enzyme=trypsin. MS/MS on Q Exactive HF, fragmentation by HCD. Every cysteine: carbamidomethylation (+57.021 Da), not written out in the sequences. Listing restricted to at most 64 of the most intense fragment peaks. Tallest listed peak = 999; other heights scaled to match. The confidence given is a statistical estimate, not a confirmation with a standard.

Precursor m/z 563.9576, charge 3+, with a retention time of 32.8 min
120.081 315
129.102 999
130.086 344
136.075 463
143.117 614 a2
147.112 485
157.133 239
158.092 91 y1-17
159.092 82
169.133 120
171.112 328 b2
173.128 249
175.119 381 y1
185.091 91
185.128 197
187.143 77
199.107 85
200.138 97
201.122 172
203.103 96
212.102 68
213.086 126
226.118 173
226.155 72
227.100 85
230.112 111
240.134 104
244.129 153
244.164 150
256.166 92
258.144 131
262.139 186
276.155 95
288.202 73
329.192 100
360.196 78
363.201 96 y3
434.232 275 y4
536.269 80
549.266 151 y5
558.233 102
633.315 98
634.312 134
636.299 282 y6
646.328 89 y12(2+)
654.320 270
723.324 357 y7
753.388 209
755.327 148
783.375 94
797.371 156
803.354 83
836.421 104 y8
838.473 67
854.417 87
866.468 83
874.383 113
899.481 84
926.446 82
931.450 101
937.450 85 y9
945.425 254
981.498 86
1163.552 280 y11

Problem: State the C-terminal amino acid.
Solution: R = arginine.

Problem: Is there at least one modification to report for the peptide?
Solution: None.

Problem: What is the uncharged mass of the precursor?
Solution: The neutral mass is 1688.851 Da, from (m/z − 1.00728) × 3.

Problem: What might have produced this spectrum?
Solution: AVLDKPETLSSDASTR
Confidence: near certain

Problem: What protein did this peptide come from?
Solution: Very long-chain specific acyl-CoA dehydrogenase, mitochondrial (Acadvl, P50544), residues 48 to 63.

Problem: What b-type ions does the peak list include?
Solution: b2.

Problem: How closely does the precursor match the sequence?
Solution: By calculation the m/z is 563.9600, which means an error of -4.2 ppm.

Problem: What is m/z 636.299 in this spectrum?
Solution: What appears at m/z 636.299 is y6, namely the last 6 residues (SDASTR), charge 1+.